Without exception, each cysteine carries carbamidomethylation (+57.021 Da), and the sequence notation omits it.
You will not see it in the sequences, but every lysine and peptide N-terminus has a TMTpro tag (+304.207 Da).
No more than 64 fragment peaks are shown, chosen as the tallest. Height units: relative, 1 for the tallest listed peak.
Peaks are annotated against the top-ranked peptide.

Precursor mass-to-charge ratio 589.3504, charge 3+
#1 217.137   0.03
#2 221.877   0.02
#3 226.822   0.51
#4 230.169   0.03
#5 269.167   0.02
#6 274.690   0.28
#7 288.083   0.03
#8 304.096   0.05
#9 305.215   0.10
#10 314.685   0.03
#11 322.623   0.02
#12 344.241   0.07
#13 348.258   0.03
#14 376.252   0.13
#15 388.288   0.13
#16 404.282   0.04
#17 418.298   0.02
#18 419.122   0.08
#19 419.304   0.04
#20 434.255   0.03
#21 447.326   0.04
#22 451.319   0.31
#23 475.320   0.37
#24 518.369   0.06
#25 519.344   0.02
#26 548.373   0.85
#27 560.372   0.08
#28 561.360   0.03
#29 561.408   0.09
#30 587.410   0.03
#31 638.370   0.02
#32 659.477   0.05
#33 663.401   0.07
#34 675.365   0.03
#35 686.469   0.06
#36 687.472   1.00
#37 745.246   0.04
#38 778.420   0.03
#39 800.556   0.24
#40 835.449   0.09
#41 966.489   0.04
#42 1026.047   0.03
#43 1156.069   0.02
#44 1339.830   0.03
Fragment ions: 451.319 = y1 +K; 548.373 = y2 +P; 274.690 = y2++; 663.401 = y3 +D; 778.420 = y4 +D; 835.449 = y5 +G; 966.489 = y6 +M; 376.252 = b1 +A; 475.320 = b2 +V; 687.472 = b4 +IV; 800.556 = b5 +I; 348.258 = a1; 447.326 = a2; 659.477 = a4; 288.083 = int. GDD; 304.096 = int. MGD; 419.122 = int. MGDD; 305.215 = intact tag
Best hit: AVIVIMGDDPK (near certain, 99%)
Modified residues: only the fixed ones; Formula: C67[13C]14H138N14[15N]4O22S; Calculated mass: 1765.0305 Da; Precursor error: -0.6 ppm; Bonds covered: 9 of 10; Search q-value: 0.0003; Precursor neutral mass: 1765.029 Da; Order not fixed by the main ion series: I3-V4

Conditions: Proteolytic enzyme: trypsin. Spectra were acquired on Orbitrap Fusion Lumos.